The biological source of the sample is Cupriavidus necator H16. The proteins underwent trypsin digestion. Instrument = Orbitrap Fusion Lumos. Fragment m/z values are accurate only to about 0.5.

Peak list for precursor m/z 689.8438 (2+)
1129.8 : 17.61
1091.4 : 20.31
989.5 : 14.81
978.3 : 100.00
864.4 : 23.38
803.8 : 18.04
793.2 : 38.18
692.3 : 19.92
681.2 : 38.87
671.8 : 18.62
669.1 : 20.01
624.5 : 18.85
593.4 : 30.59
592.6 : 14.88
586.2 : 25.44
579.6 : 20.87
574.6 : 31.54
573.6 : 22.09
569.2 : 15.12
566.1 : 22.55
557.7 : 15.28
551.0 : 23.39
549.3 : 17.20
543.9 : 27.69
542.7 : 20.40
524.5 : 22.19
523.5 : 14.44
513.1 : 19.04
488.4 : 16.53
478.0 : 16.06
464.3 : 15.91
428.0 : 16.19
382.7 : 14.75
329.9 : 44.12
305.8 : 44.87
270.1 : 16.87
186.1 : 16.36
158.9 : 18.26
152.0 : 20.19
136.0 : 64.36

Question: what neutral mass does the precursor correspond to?
The value is 1377.673 Da, the product of (m/z − 1.00728) and 2.

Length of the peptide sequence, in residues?
The peptide is 13 residues long.

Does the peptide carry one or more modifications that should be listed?
No modifications to list.

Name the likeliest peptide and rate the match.
GTELNATVTTESR, probability 99%

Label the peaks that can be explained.
593.4 = y5, 692.3 = y6, 793.2 = y7, 864.4 = y8, 978.3 = y9, 1091.4 = y10, 158.9 = b2, 586.2 = b6, 270.1 = b3-H2O, 569.2 = b6-NH3, 669.1 = b7-H2O, 681.2 = p-H2O 2+

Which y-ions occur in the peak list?
y5, y6, y7, y8, y9 and y10.

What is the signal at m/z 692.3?
m/z 692.3 = y6; the last 6 residues (VTTESR), charge 1+.